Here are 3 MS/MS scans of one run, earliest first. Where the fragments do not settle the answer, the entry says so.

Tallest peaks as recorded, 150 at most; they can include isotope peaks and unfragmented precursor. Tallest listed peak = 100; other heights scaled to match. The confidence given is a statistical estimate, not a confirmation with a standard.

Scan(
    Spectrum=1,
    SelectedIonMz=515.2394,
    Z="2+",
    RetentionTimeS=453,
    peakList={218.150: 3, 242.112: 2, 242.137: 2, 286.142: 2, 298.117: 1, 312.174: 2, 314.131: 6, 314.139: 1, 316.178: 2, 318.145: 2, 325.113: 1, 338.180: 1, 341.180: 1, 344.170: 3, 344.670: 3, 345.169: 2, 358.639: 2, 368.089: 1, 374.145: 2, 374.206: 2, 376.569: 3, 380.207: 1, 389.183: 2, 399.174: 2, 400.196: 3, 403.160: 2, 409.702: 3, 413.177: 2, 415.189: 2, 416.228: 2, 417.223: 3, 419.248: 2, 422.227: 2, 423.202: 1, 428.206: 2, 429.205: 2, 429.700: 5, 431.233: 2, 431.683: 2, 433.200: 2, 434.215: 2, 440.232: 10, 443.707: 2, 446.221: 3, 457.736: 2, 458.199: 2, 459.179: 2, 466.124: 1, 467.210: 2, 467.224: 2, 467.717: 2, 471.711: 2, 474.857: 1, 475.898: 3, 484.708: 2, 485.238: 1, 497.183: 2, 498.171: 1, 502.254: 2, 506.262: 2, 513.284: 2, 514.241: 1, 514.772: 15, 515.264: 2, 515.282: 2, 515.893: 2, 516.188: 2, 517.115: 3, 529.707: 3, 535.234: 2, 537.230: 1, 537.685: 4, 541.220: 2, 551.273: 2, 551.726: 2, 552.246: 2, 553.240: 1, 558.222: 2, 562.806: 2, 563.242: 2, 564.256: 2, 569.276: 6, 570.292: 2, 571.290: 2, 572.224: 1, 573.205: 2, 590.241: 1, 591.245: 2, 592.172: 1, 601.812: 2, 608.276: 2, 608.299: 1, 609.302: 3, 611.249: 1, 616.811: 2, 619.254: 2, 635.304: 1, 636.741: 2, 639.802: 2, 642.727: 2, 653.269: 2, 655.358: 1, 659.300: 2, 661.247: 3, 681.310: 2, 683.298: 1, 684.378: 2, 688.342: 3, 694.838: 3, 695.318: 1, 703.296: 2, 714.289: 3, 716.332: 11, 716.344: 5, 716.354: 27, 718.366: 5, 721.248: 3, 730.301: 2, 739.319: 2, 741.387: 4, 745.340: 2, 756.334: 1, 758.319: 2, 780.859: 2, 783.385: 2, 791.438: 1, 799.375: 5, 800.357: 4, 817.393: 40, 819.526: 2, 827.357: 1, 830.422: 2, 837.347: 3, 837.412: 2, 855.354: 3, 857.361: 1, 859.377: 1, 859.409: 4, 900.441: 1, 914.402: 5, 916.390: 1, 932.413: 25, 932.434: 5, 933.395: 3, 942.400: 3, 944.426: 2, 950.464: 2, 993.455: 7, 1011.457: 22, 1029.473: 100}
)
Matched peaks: 286.142 = a3 | 312.174 = y2 | 314.131 = b3 | 400.196 = y6-H2O²⁺ | 423.202 = y3-NH3 | 440.232 = y3 | 458.199 = y7-NH3²⁺ | 552.246 = y4-NH3 | 569.276 = y4 | 572.224 = b5-H2O | 590.241 = b5 | 716.344 = y5 | 799.375 = y6-H2O | 800.357 = y6-NH3 | 817.393 = y6 | 827.357 = a7 | 837.347 = b7-H2O | 855.354 = b7 | 914.402 = y7-H2O | 932.413 = y7
Proposed peptide: PDTFEQHR (prob. 0.99)
Chemical formula: C44H64N14O15 | Monoisotopic mass: 1028.4676 Da | Error: -3.2 ppm | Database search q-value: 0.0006 | Organism: Akkermansia muciniphila | Specificity: one end was not made by the enzyme

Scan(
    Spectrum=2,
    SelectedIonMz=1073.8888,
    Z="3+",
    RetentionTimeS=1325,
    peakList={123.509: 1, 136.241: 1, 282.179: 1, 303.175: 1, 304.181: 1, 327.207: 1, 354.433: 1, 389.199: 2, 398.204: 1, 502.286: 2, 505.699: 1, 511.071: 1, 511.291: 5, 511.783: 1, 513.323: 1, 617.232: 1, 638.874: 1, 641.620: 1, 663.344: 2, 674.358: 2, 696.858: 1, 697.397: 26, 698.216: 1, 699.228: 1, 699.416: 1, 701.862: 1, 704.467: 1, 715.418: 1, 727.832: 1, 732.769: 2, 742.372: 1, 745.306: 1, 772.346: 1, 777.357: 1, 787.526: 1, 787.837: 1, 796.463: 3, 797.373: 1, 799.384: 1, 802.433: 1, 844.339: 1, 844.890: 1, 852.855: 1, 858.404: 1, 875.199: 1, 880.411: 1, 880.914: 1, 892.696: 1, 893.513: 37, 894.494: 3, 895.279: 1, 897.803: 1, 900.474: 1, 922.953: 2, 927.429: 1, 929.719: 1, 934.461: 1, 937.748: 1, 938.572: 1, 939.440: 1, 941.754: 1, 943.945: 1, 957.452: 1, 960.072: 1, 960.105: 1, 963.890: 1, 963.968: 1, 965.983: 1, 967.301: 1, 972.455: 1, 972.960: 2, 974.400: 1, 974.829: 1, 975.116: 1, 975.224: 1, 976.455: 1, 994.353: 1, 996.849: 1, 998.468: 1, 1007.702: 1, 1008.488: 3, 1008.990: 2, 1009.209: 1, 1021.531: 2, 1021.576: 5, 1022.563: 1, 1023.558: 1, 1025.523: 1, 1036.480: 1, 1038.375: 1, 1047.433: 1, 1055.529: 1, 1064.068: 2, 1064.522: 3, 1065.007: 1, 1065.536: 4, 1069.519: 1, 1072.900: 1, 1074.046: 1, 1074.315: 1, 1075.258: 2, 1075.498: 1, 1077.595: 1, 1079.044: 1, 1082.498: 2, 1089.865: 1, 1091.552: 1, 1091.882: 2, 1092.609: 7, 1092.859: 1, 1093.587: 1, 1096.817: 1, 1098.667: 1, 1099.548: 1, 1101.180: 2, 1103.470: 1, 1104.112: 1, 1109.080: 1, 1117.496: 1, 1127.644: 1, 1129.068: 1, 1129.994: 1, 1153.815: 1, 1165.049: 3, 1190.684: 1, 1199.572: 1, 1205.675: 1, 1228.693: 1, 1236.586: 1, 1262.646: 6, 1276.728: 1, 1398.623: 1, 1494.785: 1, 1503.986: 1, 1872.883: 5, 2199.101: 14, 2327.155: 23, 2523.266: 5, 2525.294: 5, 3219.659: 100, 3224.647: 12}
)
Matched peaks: 282.179 = PLA internal | 303.175 = y3 | 398.204 = PTGAA internal | 502.286 = y10-H2O²⁺ | 511.291 = y10²⁺ | 638.874 = y13²⁺ | 697.397 = y7 | 727.832 = b15²⁺ | 796.463 = y8 | 797.373 = b8 | 880.411 = b18²⁺ | 880.914 = b18²⁺ iso1 | 893.513 = y9 | 963.968 = b20-NH3²⁺ | 972.455 = b20²⁺ | 972.960 = b20²⁺ iso1 | 1021.576 = y10 | 1055.529 = b22-H2O²⁺ | 1064.522 = b22²⁺ | 1091.552 = b23-NH3²⁺ | 1092.609 = y11 | 1199.572 = b12 | 1205.675 = y12 | 1276.728 = y13 | 1494.785 = b31²⁺ | 1872.883 = b19 | 2199.101 = b23 | 2327.155 = b24 | 2523.266 = b26 | 3219.659 = precursor
Proposed peptide: ATLN[+0.9840]GTTHEATTPTGAAYIAALAQPVPSPLAGR (prob. 0.65) / something else (prob. 0.35)

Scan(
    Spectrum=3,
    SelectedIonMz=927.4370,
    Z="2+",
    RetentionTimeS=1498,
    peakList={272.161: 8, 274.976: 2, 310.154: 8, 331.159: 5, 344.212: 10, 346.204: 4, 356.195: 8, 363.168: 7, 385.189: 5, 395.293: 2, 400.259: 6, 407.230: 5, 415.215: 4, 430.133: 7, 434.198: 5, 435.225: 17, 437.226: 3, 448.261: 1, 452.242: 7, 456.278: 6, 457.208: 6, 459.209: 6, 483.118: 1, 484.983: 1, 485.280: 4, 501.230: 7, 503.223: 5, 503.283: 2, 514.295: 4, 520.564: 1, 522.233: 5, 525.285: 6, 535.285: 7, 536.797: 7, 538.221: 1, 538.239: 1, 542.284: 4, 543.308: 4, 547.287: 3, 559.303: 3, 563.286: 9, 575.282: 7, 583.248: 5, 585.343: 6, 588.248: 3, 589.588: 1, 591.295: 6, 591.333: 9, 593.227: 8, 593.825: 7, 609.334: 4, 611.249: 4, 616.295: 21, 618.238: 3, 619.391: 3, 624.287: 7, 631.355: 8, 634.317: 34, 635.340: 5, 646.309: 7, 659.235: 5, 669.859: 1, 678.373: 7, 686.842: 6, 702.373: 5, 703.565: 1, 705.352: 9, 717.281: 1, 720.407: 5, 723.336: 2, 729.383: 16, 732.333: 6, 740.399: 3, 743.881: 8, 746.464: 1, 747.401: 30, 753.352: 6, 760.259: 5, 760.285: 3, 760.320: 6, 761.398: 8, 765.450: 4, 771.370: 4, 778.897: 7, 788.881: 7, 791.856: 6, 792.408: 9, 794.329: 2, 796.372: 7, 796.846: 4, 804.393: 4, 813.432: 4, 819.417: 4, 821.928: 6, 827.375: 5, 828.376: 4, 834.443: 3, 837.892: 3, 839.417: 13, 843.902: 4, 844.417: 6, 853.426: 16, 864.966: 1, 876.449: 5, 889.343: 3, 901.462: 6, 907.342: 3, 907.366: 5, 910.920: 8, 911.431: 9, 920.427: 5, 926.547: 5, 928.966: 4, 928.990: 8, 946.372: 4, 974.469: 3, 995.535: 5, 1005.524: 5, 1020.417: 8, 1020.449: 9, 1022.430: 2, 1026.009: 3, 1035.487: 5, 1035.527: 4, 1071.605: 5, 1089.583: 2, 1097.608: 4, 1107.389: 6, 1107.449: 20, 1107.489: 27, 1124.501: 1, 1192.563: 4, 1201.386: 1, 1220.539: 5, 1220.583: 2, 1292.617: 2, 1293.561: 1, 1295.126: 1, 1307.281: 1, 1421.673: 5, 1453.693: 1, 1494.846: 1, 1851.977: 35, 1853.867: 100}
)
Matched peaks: 272.161 = b3 | 363.168 = AYQ internal | 407.230 = a4 | 435.225 = b4 | 535.285 = a5 | 563.286 = b5 | 588.248 = y5 | 634.317 = b6 | 646.309 = y12²⁺ | 729.383 = b7-H2O | 747.401 = b7 | 760.285 = y7 | 791.856 = y14²⁺ | 827.375 = y15²⁺ | 834.443 = b8 | 843.902 = b16-H2O²⁺ | 844.417 = b16-NH3²⁺ | 889.343 = y8-H2O | 907.366 = y8 | 1020.449 = y9 | 1107.489 = y10 | 1220.539 = y11 | 1853.867 = precursor
Proposed peptide: SLAYQALSIFGDHSDVM (prob. 0.99)
Chemical formula: C82H124N20O27S | Monoisotopic mass: 1852.8665 Da | Error: -3.8 ppm | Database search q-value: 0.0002 | Organism: Akkermansia muciniphila | Specificity: one end was not made by the enzyme

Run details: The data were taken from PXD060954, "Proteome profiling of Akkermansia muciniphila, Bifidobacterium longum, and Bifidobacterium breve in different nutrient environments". Organism of origin: Akkermansia muciniphila ATCC BAA-835. Sample conditions: strain: ATCC BAA-835; treatment: monoculture; medium: BHI base medium; material: cell pellet; time: 24 h. Cleaved with trypsin. Run on timsTOF Pro.